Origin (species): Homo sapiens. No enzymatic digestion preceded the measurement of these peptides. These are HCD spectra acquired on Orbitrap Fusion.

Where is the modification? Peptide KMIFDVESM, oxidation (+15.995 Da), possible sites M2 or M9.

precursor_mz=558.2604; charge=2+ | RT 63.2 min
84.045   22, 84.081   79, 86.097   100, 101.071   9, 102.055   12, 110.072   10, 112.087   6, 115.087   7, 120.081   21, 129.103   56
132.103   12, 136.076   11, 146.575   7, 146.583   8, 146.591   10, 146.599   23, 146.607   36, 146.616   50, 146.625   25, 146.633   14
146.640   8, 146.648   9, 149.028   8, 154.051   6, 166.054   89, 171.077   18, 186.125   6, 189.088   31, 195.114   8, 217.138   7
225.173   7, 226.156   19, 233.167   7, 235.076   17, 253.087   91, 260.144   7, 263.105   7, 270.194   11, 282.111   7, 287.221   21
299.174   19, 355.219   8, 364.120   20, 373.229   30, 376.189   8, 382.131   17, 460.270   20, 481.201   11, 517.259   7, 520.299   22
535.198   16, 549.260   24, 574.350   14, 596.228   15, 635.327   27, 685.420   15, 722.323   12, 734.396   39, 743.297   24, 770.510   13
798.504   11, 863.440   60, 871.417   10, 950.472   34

The modification lies on M9, hence KMIFDVESM[Oxidation]. Ion evidence (y(1) at 166.054, y(2) at 253.087 and b(7) at 863.440) fits M9, not M2.

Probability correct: 99%
Fragment matches:
84.045 → Imm-E-H2O
84.081 → Imm-K-NH3
86.097 → Imm-L/I
102.055 → Imm-E
120.081 → Imm-F
166.054 → y(1)
189.088 → y(2)-CH4SO
235.076 → y(2)-H2O
253.087 → y(2)
260.144 → b(2)
263.105 → FD internal
355.219 → b(3)-H2O
364.120 → y(3)-H2O
373.229 → b(3)
376.189 → IFD internal
382.131 → y(3)
481.201 → y(4)
520.299 → b(4)
549.260 → precursor-H2O 2+
596.228 → y(5)
635.327 → b(5)
734.396 → b(6)
743.297 → y(6)
863.440 → b(7)
950.472 → b(8)